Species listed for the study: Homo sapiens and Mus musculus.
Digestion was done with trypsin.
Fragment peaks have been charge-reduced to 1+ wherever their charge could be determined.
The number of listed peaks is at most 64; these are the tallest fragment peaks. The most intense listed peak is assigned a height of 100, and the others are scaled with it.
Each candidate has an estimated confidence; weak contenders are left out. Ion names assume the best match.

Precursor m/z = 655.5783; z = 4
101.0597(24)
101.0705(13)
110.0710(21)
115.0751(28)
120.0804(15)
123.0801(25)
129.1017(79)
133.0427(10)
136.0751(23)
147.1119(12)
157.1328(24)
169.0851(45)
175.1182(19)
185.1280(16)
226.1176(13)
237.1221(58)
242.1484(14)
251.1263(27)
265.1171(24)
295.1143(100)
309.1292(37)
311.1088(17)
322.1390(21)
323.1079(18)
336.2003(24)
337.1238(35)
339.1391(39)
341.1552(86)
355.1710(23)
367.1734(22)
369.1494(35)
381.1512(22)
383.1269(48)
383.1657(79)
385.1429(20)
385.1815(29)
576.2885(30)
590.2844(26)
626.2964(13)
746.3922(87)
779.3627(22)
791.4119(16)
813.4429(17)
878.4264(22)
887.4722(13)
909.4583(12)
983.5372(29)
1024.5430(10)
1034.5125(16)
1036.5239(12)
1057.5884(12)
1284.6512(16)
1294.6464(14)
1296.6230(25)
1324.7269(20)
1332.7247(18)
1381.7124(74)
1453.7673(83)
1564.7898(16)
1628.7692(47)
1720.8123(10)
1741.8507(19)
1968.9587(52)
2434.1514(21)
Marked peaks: 1381.71 y13, 1628.77 y15, 590.28 y5, 157.13 a2, 779.36 b7, 878.43 b8, 110.07 imm(H), 175.12 y1, 1741.85 y16, 1034.51 y10, 1284.65 y12, 185.13 b2, 101.07 imm(Q), 133.04 imm(C(cam))
Proposed sequence: ALVDHENVISC[Carbamidomethyl]PHLGASTKEAQSR
Confidence: probable
Competing matches: nothing close
Modified residues: carbamidomethylation on C11 | Elemental formula: C109H179N35O38S | Theoretical neutral mass: 2618.2871 Da | Explained intensity: 18% | Backbone bonds with an ion: 9 of 23 | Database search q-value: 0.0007